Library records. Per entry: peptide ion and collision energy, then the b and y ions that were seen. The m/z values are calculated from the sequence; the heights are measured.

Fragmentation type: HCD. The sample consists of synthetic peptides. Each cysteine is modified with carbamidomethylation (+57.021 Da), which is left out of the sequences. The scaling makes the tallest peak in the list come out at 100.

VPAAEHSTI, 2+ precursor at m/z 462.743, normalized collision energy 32
-----
413.209 100 = y8^2+
728.357 44 = y7
825.410 30 = y8
657.320 20 = y6
457.241 15 = y4
233.150 14 = y2
197.128 13 = b2
692.336 10 = b7
132.102 7 = y1
586.283 4 = y5
605.304 3 = b6
346.672 3 = b7^2+
320.182 2 = y3
303.156 2 = b6^2+
268.166 2 = b3
397.196 1 = b8^2+
339.203 1 = b4
793.384 1 = b8
-----

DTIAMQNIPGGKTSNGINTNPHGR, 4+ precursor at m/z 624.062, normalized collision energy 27
-----
803.906 100 = y16^2+
536.273 20 = y16^3+
795.386 18 = y7
217.082 13 = b2
722.027 11 = y21^3+
401.203 10 = b4
654.668 9 = y19^3+
466.252 8 = y4
917.469 8 = y18^2+
330.166 8 = b3
698.348 6 = y20^3+
698.358 6 = y13^2+
860.448 6 = y17^2+
580.295 5 = y5
681.343 5 = y6
175.119 5 = y1
759.722 4 = y22^3+
755.379 4 = y15^2+
793.386 4 = b16^2+
793.405 4 = y23^3+
232.140 3 = y2
981.499 3 = y19^2+
532.244 3 = b5
634.311 2 = y12^2+
754.703 2 = b22^3+
-----

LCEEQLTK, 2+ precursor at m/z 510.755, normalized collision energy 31
-----
747.388 100 = y6
907.419 83 = y7
454.213 29 = y7^2+
274.122 28 = b2
618.346 27 = y5
248.160 21 = y2
361.245 14 = y3
489.303 13 = y4
147.113 11 = y1
660.266 8 = b5
403.165 4 = b3
532.207 2 = b4
773.350 1 = b6
-----

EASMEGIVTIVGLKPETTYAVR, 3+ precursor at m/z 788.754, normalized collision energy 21
-----
909.030 100 = y17^2+
823.977 62 = y15^2+
973.552 48 = y18^2+
1082.588 27 = y20^2+
774.443 25 = y14^2+
880.519 14 = y16^2+
1039.072 12 = y19^2+
936.479 11 = y8
617.843 11 = y11^2+
201.087 9 = b2
548.202 7 = b5
288.119 7 = b3
667.377 7 = y12^2+
468.743 7 = y8^2+
723.919 6 = y13^2+
532.790 5 = y9^2+
419.159 3 = b4
718.308 3 = b7
1118.106 1 = y21^2+
605.224 1 = b6
714.892 1 = b14^2+
589.332 1 = y10^2+
1095.572 1 = b21^2+
1300.682 1 = b13
817.376 1 = b8
710.383 1 = y6
-----

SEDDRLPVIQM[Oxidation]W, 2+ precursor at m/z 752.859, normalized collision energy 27
-----
1025.526 100 = b9
352.133 70 = y2
912.442 68 = b8
1153.585 67 = b10
716.321 39 = b6
650.814 32 = b11^2+
480.191 26 = y3
789.396 24 = y6
577.296 21 = b10^2+
205.097 21 = y1
593.275 14 = y4
603.237 13 = b5
1300.620 12 = b11
513.267 7 = b9^2+
587.308 5 = y9^2+
217.082 4 = b2
456.725 4 = b8^2+
1288.635 3 = y10
813.374 3 = b7
902.480 3 = y7
407.190 2 = b7^2+
1173.609 2 = y9
692.344 1 = y5
332.109 1 = b3
1058.582 1 = y8
447.136 1 = b4
-----

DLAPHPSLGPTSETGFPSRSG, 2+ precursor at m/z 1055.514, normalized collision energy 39
-----
229.118 100 = b2
503.257 60 = y5
808.395 53 = y8
300.155 52 = b3
1279.591 44 = y13
534.267 36 = b5
1222.570 30 = y12
1576.760 27 = y16
707.347 25 = y7
397.208 23 = b4
1024.469 20 = y10
650.326 13 = y6
937.437 12 = y9
1392.675 10 = y14
1479.707 9 = y15
319.172 8 = y3
718.352 8 = b7
788.884 6 = y16^2+
1125.517 6 = y11
406.204 6 = y4
611.789 4 = y12^2+
831.436 4 = b8
905.940 4 = y18^2+
-----

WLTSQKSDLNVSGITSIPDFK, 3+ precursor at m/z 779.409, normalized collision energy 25
-----
807.425 100 = y7
506.261 97 = y4
1064.562 77 = y10
977.530 60 = y9
1019.029 39 = y19^2+
706.377 39 = y6
587.299 35 = b10^2+
636.833 32 = b11^2+
300.171 32 = b2
1173.590 24 = b10
765.402 24 = b14^2+
294.181 23 = y2
147.113 22 = y1
708.859 16 = b13^2+
968.505 16 = y18^2+
920.509 15 = y8
744.404 15 = b6
619.345 13 = y5
815.925 11 = b15^2+
680.349 11 = b12^2+
1059.547 11 = b9
401.218 11 = b3
1163.631 10 = y11
1272.658 9 = b11
-----

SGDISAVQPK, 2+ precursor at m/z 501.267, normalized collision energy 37
-----
260.088 100 = b3
244.166 85 = y2
629.362 39 = y6
145.061 33 = b2
542.330 11 = y5
372.224 8 = y3
471.293 7 = y4
147.113 7 = y1
742.446 5 = y7
373.172 2 = b4
857.473 2 = y8
914.494 1 = y9
460.204 1 = b5
531.241 1 = b6
371.727 1 = y7^2+
-----

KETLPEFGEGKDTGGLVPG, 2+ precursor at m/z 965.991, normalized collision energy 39
-----
173.092 100 = y2
258.145 40 = b2
472.277 22 = b4
359.193 15 = b3
745.362 12 = b14^2+
272.160 6 = y3
730.357 4 = y15^2+
1031.504 4 = b9
698.372 3 = b6
845.440 3 = b7
1088.526 3 = b10
1086.543 3 = y12
-----

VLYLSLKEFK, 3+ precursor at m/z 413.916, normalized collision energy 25
-----
514.295 100 = y8^2+
570.837 59 = y9^2+
751.435 43 = y6
864.519 20 = y7
432.763 16 = y7^2+
294.181 16 = y2
213.160 15 = b2
376.221 7 = y6^2+
376.223 7 = b3
551.319 5 = y4
664.403 5 = y5
147.113 4 = y1
423.224 3 = y3
1027.582 2 = y8
332.705 1 = y5^2+
576.339 1 = b5
-----

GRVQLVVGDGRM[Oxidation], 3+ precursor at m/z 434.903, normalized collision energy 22
-----
551.224 100 = y5
650.293 96 = y6
554.341 77 = b5
653.409 74 = b6
327.208 29 = b6^2+
325.650 27 = y6^2+
277.674 15 = b5^2+
494.203 14 = y4
379.176 13 = y3
441.257 12 = b4
376.742 7 = b7^2+
752.478 6 = b7
276.116 5 = y5^2+
749.361 5 = y7
221.132 2 = b4^2+
375.184 2 = y7^2+
247.605 1 = y4^2+
405.253 1 = b8^2+
166.053 1 = y1
809.499 1 = b8
569.328 1 = b11^2+
-----

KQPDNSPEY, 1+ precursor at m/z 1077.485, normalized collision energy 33
-----
821.331 100 = y7
408.177 59 = y3
670.315 18 = b6
495.209 13 = y4
469.241 12 = b4
896.411 7 = b8
583.283 7 = b5
257.161 5 = b2
949.390 4 = y8
609.251 4 = y5
311.124 2 = y2
-----